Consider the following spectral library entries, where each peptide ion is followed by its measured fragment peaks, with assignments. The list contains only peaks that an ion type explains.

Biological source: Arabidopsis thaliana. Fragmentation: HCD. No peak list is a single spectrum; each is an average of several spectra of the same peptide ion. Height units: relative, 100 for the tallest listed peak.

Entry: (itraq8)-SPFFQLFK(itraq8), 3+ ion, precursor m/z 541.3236
101.071 : 18 (imm Q)
392.241 : 100 (b1)
451.316 : 50 (y1)
471.283 : 10 (b2-H2O)
598.380 : 34 (y2)
608.367 : 32 (a3)
636.363 : 73 (b3)
Conf.: 99%

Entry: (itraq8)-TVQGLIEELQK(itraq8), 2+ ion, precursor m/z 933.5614
285.152 : 12 (internal VQG)
305.210 : 17 (intact tag)
406.257 : 79 (b1)
451.313 : 48 (y1)
477.328 : 22 (a2)
487.315 : 31 (b2-H2O)
505.324 : 50 (b2)
579.375 : 13 (y2)
633.384 : 52 (b3)
672.399 : 14 (b4-H2O)
690.404 : 100 (b4)
775.493 : 46 (a5)
803.490 : 86 (b5)
916.573 : 28 (b6)
1045.614 : 23 (b7)
Conf.: 99%

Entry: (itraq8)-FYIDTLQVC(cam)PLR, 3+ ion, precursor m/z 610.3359
101.070 : 24 (imm Q)
133.043 : 28 (imm C(cam))
136.075 : 64 (imm Y)
175.118 : 74 (y1)
305.215 : 17 (intact tag)
368.230 : 30 (y3-NH3)
385.258 : 25 (y3)
424.278 : 33 (a1)
452.277 : 100 (b1)
545.284 : 38 (y4)
587.346 : 27 (a2)
615.339 : 57 (b2)
772.410 : 21 (y6)
843.450 : 26 (b4)
Conf.: 99%

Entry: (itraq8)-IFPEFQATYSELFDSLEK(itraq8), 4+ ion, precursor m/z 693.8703
101.070 : 7 (imm Q)
102.054 : 8 (imm E)
136.075 : 53 (imm Y)
199.071 : 3 (internal SE-H2O)
199.107 : 11 (internal PE-CO)
217.081 : 14 (internal SE)
227.102 : 31 (internal PE)
237.123 : 16 (internal TY-CO)
245.127 : 4 (internal FP)
263.102 : 11 (internal FD)
265.116 : 4 (internal TY)
276.133 : 13 (internal FQ)
305.209 : 17 (intact tag)
330.163 : 7 (internal SEL)
374.170 : 11 (internal FPE)
390.298 : 13 (a1)
418.292 : 100 (b1)
451.313 : 44 (y1)
502.225 : 10 (internal PEFQ)
537.366 : 16 (a2)
562.343 : 15 (y2-H2O)
565.359 : 89 (b2)
580.355 : 36 (y2)
763.455 : 7 (a4)
780.471 : 9 (y4)
791.455 : 54 (b4)
895.499 : 9 (y5)
910.519 : 6 (a5)
938.522 : 15 (b5)
Conf.: 99%

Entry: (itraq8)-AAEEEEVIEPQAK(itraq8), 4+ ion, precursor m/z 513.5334
101.071 : 6 (imm Q)
102.054 : 82 (imm E)
297.156 : 7 (internal PQA)
305.208 : 13 (intact tag)
348.250 : 7 (a1)
358.163 : 6 (internal EEV)
365.720 : 9 (y4-NH3(2+))
370.124 : 11 (internal EEE-H2O)
374.234 : 15 (y4(2+))
376.245 : 100 (b1)
388.135 : 9 (internal EEE)
419.290 : 10 (a2)
447.283 : 52 (b2)
451.313 : 48 (y1)
522.351 : 47 (y2)
548.329 : 9 (a3)
576.325 : 38 (b3)
633.381 : 15 (y3-NH3)
677.369 : 6 (a4)
705.367 : 24 (b4)
747.463 : 15 (y4)
963.447 : 30 (b6)
964.462 : 10 (b6+i)
Conf.: 99%